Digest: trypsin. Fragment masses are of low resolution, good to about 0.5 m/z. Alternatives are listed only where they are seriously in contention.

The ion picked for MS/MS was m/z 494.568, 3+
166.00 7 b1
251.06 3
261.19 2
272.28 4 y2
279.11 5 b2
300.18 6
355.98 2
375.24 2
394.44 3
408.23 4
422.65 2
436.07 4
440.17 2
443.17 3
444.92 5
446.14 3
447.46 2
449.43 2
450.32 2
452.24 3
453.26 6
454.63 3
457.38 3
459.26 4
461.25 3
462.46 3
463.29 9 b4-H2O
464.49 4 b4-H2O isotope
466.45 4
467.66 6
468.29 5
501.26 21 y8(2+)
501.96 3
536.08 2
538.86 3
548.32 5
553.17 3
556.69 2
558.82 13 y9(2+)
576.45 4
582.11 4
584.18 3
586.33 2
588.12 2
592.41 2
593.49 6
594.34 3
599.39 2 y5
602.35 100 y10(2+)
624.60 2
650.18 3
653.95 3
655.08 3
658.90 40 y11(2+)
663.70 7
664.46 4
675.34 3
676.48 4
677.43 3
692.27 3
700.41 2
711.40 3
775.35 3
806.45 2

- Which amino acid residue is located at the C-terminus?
  The residue is arginine (R).

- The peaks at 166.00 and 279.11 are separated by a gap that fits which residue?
  The two peaks differ by 113.11; this matches leucine or isoleucine (L/I), residue mass 113.08.

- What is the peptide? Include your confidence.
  {"(+27.99)-HISDIC(+57.02)ENGRPR": "85%"}

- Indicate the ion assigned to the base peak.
  The ion y10(2+) accounts for m/z 602.35: the last 10 residues (SDICENGRPR), charge 2+.

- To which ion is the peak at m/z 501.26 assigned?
  What appears at m/z 501.26 is y8(2+), namely the last 8 residues (ICENGRPR), charge 2+.

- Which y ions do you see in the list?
  y2, y5, y8, y9, y10 and y11.